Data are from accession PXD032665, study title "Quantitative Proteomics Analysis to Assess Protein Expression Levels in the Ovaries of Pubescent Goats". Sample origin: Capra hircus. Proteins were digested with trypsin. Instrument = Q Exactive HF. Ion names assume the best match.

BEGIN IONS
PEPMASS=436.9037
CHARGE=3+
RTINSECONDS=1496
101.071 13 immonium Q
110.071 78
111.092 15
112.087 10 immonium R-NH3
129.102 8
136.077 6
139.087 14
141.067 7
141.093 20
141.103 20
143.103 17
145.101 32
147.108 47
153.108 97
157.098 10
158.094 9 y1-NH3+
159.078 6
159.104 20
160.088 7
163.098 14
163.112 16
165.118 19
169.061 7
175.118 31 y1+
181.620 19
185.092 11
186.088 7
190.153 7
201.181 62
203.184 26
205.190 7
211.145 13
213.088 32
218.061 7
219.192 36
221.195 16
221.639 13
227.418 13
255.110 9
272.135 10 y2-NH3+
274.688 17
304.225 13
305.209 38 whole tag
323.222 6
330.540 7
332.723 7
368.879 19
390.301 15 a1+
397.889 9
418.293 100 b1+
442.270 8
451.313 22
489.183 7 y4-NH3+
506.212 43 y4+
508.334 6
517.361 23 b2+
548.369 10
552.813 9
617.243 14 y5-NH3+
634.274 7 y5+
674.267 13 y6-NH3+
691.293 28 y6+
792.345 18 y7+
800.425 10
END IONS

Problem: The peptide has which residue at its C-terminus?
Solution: The residue is arginine (R).

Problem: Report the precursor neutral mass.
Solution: The expression (m/z − 1.00728) × 3 evaluates to 1307.689 Da.

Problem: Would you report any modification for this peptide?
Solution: Modified: yes (an iTRAQ 8-plex tag on the N-terminus and carbamidomethylation on C7).

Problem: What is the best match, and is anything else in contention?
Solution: [+304.2054]-LVTGQGC[+57.0215]NR
Estimated confidence: almost certain

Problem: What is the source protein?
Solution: Laminin subunit beta 2 (A0A8C2SJ17), residues 548 to 556; it is shared, with other genes numbering 1.

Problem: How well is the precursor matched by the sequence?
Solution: Expected m/z 436.9047; deviation -2.3 ppm.

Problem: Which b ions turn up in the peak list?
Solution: b1 and b2.

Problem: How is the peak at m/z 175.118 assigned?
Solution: m/z 175.118 is due to y1+, that is, the last residue (R), charge 1+.